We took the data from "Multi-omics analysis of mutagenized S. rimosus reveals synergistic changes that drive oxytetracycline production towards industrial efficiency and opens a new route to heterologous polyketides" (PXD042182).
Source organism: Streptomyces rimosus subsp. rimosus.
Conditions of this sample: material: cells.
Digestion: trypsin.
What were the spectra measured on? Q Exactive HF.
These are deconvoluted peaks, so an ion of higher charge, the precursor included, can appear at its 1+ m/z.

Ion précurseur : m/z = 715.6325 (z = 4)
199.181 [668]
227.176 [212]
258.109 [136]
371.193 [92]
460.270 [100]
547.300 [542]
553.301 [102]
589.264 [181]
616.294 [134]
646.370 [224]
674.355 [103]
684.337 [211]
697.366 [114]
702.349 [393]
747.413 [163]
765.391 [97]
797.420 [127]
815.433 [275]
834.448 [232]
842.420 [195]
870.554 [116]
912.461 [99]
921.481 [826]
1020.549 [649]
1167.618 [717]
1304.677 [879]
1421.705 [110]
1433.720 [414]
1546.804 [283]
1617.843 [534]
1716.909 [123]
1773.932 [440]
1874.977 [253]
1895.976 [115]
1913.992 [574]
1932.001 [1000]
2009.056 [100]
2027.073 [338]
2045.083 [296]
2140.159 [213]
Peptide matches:
1. LIGEASMLIGTGVALEHFVSSTVSWVR | 99%
Calculated mass: 2858.5001 Da; Precursor error: +0.3 ppm; Backbone bonds with an ion: 19 of 26; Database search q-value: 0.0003; Species: Streptomyces rimosus
Peak identities: 199.181 is a2; 227.176 is b2; 258.109 is int(GEA); 371.193 is int(IGEA); 460.270 is y3; 547.300 is y4; 553.301 is b6-18; 646.370 is y5; 674.355 is a7; 684.337 is b7-18; 702.349 is b7; 747.413 is y6; 765.391 is y13-17^2; 797.420 is b8-18; 815.433 is b8; 834.448 is y7; 921.481 is y8; 1020.549 is y9; 1167.618 is y10; 1304.677 is y11; 1433.720 is y12; 1546.804 is y13; 1617.843 is y14; 1716.909 is y15; 1773.932 is y16; 1874.977 is y17; 1913.992 is y18-18; 1932.001 is y18; 2027.073 is y19-18; 2045.083 is y19; 2140.159 is y20-18